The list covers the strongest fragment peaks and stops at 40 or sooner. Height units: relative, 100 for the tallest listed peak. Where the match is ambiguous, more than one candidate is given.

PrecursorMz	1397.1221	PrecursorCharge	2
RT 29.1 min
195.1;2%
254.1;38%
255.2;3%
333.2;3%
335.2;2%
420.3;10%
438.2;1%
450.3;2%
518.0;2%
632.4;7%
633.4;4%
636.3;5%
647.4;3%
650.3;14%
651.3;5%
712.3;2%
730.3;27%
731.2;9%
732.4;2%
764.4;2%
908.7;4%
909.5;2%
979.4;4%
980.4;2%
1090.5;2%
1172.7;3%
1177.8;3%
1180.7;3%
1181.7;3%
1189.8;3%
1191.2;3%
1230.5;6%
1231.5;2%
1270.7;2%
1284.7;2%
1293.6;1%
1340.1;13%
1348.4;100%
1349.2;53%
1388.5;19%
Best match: RPPSPDPNTKVS[+79.9663]EEAESQQWDTSK [toss-up, 55%]; alternatively RPPS[+79.9663]PDPNTKVSEEAESQQWDTSK [long shot, 10%]; alternatively RPPSPDPNTKVSEEAES[+79.9663]QQWDTSK [long shot, 10%]; alternatively none of these [long shot, 25%]
Peak identities under the best match: y3 335.2, y4 450.3, y5 636.3, y6 764.4, y8 979.4, b2 254.1, b6 650.3, b11 1189.8, b3-H2O 333.2, b4-H2O 420.3, b6-H2O 632.4, b7-NH3 730.3, prec-H3PO4(2+) 1348.4, prec-H2O(2+) 1388.5, b6 iso1 651.3, b7-NH3 iso1 731.2, y8 iso1 980.4

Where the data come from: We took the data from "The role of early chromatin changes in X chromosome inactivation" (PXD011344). In terms of species, the sample is from Mus musculus. Recorded for this sample: strain: TX1072 female embryonic stem cell line or derived clone; material: embryonic stem cell nuclear extract; extract: anti-FLAG immunoprecipitation, on-bead digest. The peptides come from proteins digested with trypsin. For these measurements the instrument was Orbitrap Fusion and fragmentation was done by HCD. MS2 resolution: low (0.5 m/z tolerance).